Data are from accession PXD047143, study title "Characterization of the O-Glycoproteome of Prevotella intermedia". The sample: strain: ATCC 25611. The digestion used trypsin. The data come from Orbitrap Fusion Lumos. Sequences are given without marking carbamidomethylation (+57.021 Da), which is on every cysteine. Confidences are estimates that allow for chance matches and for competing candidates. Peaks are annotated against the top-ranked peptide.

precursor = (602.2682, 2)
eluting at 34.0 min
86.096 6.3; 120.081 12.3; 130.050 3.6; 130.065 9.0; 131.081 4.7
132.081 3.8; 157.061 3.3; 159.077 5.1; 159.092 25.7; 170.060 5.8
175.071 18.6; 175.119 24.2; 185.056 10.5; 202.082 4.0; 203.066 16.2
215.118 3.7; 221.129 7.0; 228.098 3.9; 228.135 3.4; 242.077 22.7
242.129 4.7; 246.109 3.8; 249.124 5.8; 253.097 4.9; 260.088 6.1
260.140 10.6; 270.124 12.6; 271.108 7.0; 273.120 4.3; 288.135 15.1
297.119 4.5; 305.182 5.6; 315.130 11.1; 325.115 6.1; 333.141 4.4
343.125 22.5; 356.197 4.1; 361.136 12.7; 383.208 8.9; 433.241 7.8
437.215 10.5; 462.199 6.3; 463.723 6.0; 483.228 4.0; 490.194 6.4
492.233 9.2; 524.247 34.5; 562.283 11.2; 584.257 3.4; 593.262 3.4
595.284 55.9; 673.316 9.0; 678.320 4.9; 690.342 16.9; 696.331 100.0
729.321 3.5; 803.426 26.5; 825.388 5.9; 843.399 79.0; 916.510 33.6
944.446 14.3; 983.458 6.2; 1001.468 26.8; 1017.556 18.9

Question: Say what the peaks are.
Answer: 120.081 -> Imm-F, 131.081 -> internal GT-CO, 159.077 -> internal GT, 175.071 -> a2, 175.119 -> y1, 185.056 -> b2-H2O, 203.066 -> b2, 221.129 -> internal TF-CO, 228.098 -> internal SGT-H2O, 242.077 -> b3-H2O, 246.109 -> internal SGT, 249.124 -> internal TF, 260.088 -> b3, 273.120 -> y2-NH3, 333.141 -> a4, 343.125 -> b4-H2O, 361.136 -> b4, 437.215 -> y3, 463.723 -> y8-H2O²⁺, 490.194 -> b5-H2O, 492.233 -> y9-H2O²⁺, 524.247 -> y4, 593.262 -> parent-H2O²⁺, 595.284 -> y5, 678.320 -> y6-H2O, 696.331 -> y6, 825.388 -> y7-H2O, 843.399 -> y7, 944.446 -> y8, 983.458 -> y9-H2O, 1001.468 -> y9

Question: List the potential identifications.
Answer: N[Deamidated]SGTFTASFDR, 99%